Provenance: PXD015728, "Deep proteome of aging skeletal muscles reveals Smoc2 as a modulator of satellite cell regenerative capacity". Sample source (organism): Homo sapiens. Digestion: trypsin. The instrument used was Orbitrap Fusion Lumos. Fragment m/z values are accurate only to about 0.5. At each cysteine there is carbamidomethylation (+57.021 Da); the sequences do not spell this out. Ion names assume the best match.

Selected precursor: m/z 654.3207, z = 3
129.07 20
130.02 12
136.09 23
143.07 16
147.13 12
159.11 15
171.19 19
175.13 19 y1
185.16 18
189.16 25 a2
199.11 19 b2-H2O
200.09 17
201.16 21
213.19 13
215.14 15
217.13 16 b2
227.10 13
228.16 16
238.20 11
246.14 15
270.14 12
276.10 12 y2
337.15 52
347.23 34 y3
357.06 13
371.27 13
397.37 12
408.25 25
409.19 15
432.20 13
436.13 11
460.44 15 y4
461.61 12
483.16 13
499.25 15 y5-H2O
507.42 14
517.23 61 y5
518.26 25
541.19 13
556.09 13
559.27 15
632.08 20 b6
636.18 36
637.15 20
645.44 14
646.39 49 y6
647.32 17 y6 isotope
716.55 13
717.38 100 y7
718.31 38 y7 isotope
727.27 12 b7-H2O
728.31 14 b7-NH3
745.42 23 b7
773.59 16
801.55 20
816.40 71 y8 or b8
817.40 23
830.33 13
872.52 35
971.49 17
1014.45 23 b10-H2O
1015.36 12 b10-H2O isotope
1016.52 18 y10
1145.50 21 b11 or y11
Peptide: DTN(deam)GENIAESLVAEGLATR
Confidence in the match: 0.95
Mods: deamidation on N3; Elemental formula: C80H133N23O34; Theoretical neutral mass: 1959.9385 Da; Precursor mass error: +0.9 ppm; Explained intensity: 46%; Species: Homo sapiens; Residues the ladder does not order: D1-T2, N3-N6, A8-E9, S10-V12